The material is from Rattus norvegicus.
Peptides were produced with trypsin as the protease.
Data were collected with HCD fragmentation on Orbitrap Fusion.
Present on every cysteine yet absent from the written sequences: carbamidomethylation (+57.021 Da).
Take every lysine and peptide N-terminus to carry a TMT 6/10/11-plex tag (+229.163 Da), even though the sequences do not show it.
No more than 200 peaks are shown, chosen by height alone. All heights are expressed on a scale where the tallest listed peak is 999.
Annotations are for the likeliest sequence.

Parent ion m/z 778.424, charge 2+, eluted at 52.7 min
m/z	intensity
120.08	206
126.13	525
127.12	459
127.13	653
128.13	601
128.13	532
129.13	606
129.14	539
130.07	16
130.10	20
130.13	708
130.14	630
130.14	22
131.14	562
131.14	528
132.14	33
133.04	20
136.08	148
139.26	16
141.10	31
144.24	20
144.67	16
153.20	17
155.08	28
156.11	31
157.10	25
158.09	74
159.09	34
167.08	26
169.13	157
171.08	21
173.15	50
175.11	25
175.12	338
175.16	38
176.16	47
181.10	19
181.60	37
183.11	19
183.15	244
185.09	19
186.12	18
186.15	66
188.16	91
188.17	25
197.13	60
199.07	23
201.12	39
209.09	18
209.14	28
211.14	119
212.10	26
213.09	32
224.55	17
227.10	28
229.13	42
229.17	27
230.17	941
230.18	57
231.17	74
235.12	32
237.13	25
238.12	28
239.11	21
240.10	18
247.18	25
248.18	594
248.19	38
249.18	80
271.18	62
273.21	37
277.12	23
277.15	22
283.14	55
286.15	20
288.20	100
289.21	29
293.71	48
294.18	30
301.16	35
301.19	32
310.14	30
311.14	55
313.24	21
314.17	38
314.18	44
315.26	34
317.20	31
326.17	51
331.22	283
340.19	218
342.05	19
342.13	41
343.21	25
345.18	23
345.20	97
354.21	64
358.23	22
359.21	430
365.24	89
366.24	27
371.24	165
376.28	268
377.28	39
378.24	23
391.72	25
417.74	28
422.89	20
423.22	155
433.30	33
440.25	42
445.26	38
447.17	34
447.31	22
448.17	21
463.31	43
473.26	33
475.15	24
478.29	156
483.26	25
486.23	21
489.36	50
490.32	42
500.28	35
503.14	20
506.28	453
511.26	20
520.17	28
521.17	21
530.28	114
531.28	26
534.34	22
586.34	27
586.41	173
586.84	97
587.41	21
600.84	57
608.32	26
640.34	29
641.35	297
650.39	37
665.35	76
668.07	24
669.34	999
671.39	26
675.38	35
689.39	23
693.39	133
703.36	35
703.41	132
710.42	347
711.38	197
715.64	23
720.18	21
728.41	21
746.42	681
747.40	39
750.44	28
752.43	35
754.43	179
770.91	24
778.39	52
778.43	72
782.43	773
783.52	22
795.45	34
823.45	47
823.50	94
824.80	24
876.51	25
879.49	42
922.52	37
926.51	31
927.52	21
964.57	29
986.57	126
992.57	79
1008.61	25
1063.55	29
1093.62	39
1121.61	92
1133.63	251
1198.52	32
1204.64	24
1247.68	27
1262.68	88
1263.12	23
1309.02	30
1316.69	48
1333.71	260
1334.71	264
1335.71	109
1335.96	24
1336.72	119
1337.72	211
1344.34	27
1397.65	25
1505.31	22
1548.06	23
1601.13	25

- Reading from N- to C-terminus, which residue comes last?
  That is arginine (R).

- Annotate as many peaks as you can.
  120.08 = F immonium | 126.13 = tag reporter | 127.12 = tag reporter | 127.13 = tag reporter | 128.13 = tag reporter | 128.13 = tag reporter | 129.13 = tag reporter | 129.14 = tag reporter | 130.13 = tag reporter | 130.14 = tag reporter | 130.14 = tag reporter | 131.14 = tag reporter | 131.14 = tag reporter | 132.14 = tag reporter isotope | 136.08 = Y immonium | 158.09 = y1-NH3 | 175.12 = y1 | 230.17 = tag ion | 231.17 = tag ion isotope | 271.18 = y2-NH3 | 288.20 = y2 | 289.21 = y2 isotope | 331.22 = a1 | 340.19 = internal-PLE | 359.21 = b1 | 371.24 = y3-CH4SO | 478.29 = a2 | 500.28 = y4-CH4SO | 506.28 = b2 | 641.35 = a3 | 669.34 = b3 | 710.42 = y6-CH4SO | 746.42 = precursor-CH4SO 2+ | 754.43 = a4 | 778.43 = precursor 2+ | 782.43 = b4 | 823.50 = y7-CH4SO | 879.49 = b5 | 964.57 = a6 | 986.57 = y8-CH4SO | 992.57 = b6 | 1093.62 = a7 | 1121.61 = b7 | 1133.63 = y9-CH4SO | 1204.64 = b8-CH4SO

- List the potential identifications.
  EFYIPLEM(ox)LR
Reliability: 99%